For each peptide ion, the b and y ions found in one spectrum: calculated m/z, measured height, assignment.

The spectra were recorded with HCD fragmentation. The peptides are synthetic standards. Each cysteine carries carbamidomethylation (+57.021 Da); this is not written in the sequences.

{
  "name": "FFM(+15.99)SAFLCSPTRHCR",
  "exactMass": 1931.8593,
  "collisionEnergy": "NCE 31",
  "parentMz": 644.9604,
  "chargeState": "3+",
  "mz": [175.119, 295.144, 335.150, 442.180, 457.225, 472.209, 537.240, 593.782, 667.316, 702.835, 731.336, 746.351, 819.869, 893.403, 1020.432],
  "intensity": [114, 138, 12, 64, 41, 13, 92, 150, 457, 302, 26, 999, 547, 69, 27],
  "ann": ["y(1)", "b(2)", "y(2)", "b(3)", "y(7) 2+", "y(3)", "y(8) 2+", "y(9) 2+", "y(10) 2+", "y(11) 2+", "b(12) 2+", "y(12) 2+", "y(13) 2+", "y(14) 2+", "b(8)"]
}

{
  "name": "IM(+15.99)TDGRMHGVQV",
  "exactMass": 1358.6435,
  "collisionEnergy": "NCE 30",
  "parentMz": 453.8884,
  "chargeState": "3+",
  "mz": [118.086, 246.145, 261.127, 442.232, 479.715, 508.226, 550.269, 557.760, 621.790, 623.787],
  "intensity": [319, 119, 146, 86, 171, 999, 140, 420, 103, 190],
  "ann": ["y(1)", "y(2)", "b(2)", "y(8) 2+", "b(8) 2+", "b(9) 2+", "y(10) 2+", "b(10) 2+", "b(11) 2+", "y(11) 2+"]
}

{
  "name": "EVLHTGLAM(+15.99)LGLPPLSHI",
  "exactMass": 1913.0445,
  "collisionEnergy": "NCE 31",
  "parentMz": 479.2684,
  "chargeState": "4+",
  "mz": [132.102, 283.668, 332.195, 484.747, 566.330, 663.382, 821.452, 968.487, 1138.593],
  "intensity": [67, 121, 999, 147, 452, 576, 135, 128, 97],
  "ann": ["y(1)", "y(5) 2+", "y(6) 2+", "b(9) 2+", "y(5)", "y(6)", "b(8)", "b(9)", "b(11)"]
}

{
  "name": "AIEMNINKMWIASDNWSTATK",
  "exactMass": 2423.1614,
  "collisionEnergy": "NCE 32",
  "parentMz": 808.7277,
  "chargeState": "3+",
  "mz": [147.113, 185.128, 248.160, 314.171, 319.198, 420.245, 507.277, 559.254, 616.302, 672.339, 693.357, 786.381, 807.400, 914.476, 922.427, 990.486, 1009.458, 1045.517, 1056.006, 1080.496, 1120.527, 1193.580, 1231.596, 1379.659, 1510.699],
  "intensity": [196, 524, 111, 224, 67, 120, 293, 112, 122, 138, 152, 58, 191, 113, 205, 104, 686, 523, 108, 999, 130, 326, 300, 117, 106],
  "ann": ["y(1)", "b(2)", "y(2)", "b(3)", "y(3)", "y(4)", "y(5)", "b(5)", "b(10) 2+", "b(6)", "y(6)", "b(7)", "y(7)", "b(8)", "y(8)", "y(17) 2+", "y(9)", "b(9)", "y(18) 2+", "y(10)", "y(19) 2+", "y(11)", "b(10)", "y(12)", "y(13)"]
}

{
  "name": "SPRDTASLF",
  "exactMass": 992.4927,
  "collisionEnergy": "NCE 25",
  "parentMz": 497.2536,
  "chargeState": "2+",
  "mz": [166.086, 279.170, 314.656, 358.172, 366.202, 414.714, 557.268, 628.305, 715.337, 828.421],
  "intensity": [739, 192, 14, 57, 9, 75, 21, 165, 744, 999],
  "ann": ["y(1)", "y(2)", "b(6) 2+", "b(7) 2+", "y(3)", "b(8) 2+", "b(5)", "b(6)", "b(7)", "b(8)"]
}

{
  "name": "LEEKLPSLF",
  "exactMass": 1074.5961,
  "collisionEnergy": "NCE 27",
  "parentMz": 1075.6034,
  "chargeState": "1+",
  "mz": [166.086, 243.134, 279.170, 366.202, 372.177, 463.255, 500.271, 576.339, 613.356, 704.434, 710.408, 797.440, 833.477, 910.524, 962.519],
  "intensity": [2, 54, 17, 6, 111, 176, 291, 117, 999, 48, 38, 66, 47, 215, 5],
  "ann": ["y(1)", "b(2)", "y(2)", "y(3)", "b(3)", "y(4)", "b(4)", "y(5)", "b(5)", "y(6)", "b(6)", "b(7)", "y(7)", "b(8)", "y(8)"]
}

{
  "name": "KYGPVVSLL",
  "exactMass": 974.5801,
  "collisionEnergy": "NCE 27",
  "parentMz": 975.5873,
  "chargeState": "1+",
  "mz": [245.186, 292.166, 431.286, 545.308, 627.408, 644.377, 684.429, 731.409, 844.493, 847.492],
  "intensity": [34, 44, 54, 351, 223, 999, 244, 353, 923, 165],
  "ann": ["y(2)", "b(2)", "y(4)", "b(5)", "y(6)", "b(6)", "y(7)", "b(7)", "b(8)", "y(8)"]
}

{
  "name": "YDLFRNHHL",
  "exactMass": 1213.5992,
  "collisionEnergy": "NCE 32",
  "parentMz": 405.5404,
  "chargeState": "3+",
  "mz": [132.102, 136.078, 269.161, 279.098, 338.686, 406.220, 412.220, 468.762, 520.263, 526.275, 676.364, 695.351, 809.394, 823.432, 946.453],
  "intensity": [16, 999, 175, 22, 6, 14, 82, 48, 8, 73, 13, 5, 6, 34, 9],
  "ann": ["y(1)", "immonium Y", "y(2)", "b(2)", "y(5) 2+", "y(3)", "y(6) 2+", "y(7) 2+", "y(4)", "y(8) 2+", "y(5)", "b(5)", "b(6)", "y(6)", "b(7)"]
}

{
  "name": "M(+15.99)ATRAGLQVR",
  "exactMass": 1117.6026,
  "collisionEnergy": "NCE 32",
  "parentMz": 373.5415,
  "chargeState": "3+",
  "mz": [175.119, 274.187, 400.248, 402.246, 450.772, 486.291, 515.330, 572.352, 643.389],
  "intensity": [999, 284, 85, 386, 442, 546, 107, 239, 333],
  "ann": ["y(1)", "y(2)", "y(7) 2+", "y(3)", "y(8) 2+", "y(9) 2+", "y(4)", "y(5)", "y(6)"]
}